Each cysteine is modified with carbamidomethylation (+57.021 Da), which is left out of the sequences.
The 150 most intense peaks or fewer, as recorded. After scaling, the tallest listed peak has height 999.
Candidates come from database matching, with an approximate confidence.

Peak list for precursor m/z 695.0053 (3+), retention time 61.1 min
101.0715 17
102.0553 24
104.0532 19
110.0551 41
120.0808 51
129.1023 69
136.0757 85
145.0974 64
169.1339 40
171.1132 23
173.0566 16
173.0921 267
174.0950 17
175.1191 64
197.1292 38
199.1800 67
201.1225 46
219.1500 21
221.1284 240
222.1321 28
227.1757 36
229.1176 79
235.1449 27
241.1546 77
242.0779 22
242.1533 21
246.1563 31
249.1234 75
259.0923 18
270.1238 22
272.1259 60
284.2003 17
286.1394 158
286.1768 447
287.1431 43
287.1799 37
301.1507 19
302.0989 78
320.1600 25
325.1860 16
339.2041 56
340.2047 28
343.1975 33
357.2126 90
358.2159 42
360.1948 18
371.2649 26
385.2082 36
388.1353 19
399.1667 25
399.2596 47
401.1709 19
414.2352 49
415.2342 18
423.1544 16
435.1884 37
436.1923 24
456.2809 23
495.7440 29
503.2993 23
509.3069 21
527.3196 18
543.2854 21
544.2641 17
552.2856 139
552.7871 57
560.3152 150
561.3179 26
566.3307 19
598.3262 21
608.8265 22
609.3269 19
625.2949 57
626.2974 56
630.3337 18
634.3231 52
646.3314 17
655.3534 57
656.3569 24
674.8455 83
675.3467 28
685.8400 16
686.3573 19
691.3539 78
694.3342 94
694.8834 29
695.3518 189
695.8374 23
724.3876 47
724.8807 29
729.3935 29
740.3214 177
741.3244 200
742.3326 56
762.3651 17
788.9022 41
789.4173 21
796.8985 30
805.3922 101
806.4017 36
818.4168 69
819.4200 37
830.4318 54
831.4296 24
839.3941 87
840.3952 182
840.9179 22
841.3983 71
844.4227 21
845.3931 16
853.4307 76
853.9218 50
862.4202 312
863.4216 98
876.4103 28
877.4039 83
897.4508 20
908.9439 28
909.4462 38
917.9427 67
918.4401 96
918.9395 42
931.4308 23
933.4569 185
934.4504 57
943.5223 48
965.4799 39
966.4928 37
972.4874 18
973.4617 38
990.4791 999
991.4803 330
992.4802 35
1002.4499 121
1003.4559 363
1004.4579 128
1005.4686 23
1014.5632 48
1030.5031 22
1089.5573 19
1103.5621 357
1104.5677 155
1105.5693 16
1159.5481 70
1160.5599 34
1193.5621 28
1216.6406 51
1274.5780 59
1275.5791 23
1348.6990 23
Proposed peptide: TFEEEVGNYALTGKENGPK
Confidence: probable
Modified residues: none
Formula: C91H139N23O33
Share of listed intensity explained: 14%
Bond coverage: 11 of 18
Observed mass: 2081.994 Da
Fragment ions: y5 (544.26); y7 (729.39); y8 (830.43); y9 (943.52); y10 (1014.56); y12(2+) (646.33); y13 (1348.70); y13(2+) (674.85); y14(2+) (724.39); y15(2+) (788.90); y16(2+) (853.43); y17(2+) (917.94); b2 (249.12); y1-H2O (129.10); y6-NH3 (655.35); y16-H2O(2+) (844.42); y17-H2O(2+) (908.94); y17-NH3(2+) (909.45); a2 (221.13); immonium E (102.06); immonium F (120.08); immonium Y (136.08); a2+i (222.13); y6-NH3+i (656.36); y13(2+)+i (675.35); y8+i (831.43); y17(2+)+i (918.44); y17(2+)+2i (918.94)
Probable co-eluting peptide: TAIIGAGNMGGSIAR, charge 2, m/z 694.87; its peaks: b2 (173.09); y1 (175.12); y2 (246.16); b3 (286.18); b4 (399.26); b5 (456.28); b6 (527.32); y6 (560.32); y7 (691.35); y9 (862.42); y10 (933.46); y11 (990.48); b12 (1030.50); y12 (1103.56); y13 (1216.64)

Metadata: The protease used was trypsin. Instrument = Orbitrap Exploris 480; fragmentation = HCD.